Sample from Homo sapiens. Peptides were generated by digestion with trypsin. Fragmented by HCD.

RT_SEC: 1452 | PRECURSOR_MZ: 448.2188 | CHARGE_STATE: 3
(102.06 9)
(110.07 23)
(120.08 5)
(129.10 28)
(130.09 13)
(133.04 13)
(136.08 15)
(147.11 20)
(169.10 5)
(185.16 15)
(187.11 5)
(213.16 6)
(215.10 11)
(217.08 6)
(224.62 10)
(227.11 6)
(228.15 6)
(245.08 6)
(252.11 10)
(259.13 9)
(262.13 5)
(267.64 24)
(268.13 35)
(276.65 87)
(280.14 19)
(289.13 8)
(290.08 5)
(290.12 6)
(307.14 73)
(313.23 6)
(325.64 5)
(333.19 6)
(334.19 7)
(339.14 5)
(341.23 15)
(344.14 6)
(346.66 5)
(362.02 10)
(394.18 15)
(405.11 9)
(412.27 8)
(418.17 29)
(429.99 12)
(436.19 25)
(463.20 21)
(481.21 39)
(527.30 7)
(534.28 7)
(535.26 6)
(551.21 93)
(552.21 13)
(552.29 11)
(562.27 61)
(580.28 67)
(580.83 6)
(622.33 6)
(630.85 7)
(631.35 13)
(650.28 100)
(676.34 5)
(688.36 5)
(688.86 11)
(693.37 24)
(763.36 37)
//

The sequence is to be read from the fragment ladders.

Since the precursor at m/z 448.2188 has charge 3+, its neutral mass is 1341.635 Da.

The y series is read from the C-terminus and starts from water plus a proton (19.018):
y1 147.11: +128.09 = K
y2 307.14: +160.03 = C(+57.02)
y3 436.19: +129.05 = E
y4 551.21: +115.02 = D
y5 650.28: +99.07 = V
y6 763.36: +113.08 = L/I
From the last y ion to the intact peptide (MH+): 579.28 = residues left unassigned

b series from the N-terminal end, starting value H+ (1.007):
b? 280.14: +279.13 = residues left unassigned
b? 394.18: +114.04 = N
b? 481.21: +87.03 = S
b? 580.28: +99.07 = V
b? 693.37: +113.09 = L/I

Reading, N- to C-terminus: [gap 279.13]NSVLVDEC[Carbamidomethyl]K (unresolved stretches are given as masses). I and L are not distinguished.

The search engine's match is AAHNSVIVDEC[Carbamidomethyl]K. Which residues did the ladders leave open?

Gap 279.13 -> AAH (279.133)
Total: 1341.635 Da calculated, 1341.635 Da from the precursor.

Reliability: very strong, 99%
Labelled peaks: y1 +K at 147.11 | y2 +C[Carbamidomethyl] at 307.14 | y3 +E at 436.19 | y4 +D at 551.21 | y5 +V at 650.28 | y5^2 at 325.64 | y6 +I at 763.36 | b3 +AAH at 280.14 | b4 +N at 394.18 | b5 +S at 481.21 | b6 +V at 580.28 | b7 +I at 693.37 | y1-18 at 129.10 | y1-17 at 130.09 | y2-18 at 289.13 | y2-17 at 290.12 | y3-18 at 418.17 | b3-18 at 262.13 | b5-18 at 463.20 | b6-18 at 562.27 | b7-17 at 676.34 | int(SV-18) at 169.10 | int(VI-28) at 185.16 | int(SV) at 187.11 | int(VI) at 213.16 | int(VD) at 215.10 | int(DE-28) at 217.08 | int(DE) at 245.08 | int(HN) at 252.11 | int(EC[Carbamidomethyl]) at 290.08 | int(HNS) at 339.14 | int(VDE) at 344.14 | int(DEC[Carbamidomethyl]) at 405.11 | imm. E at 102.06 | imm. H at 110.07 | imm. C(cam) at 133.04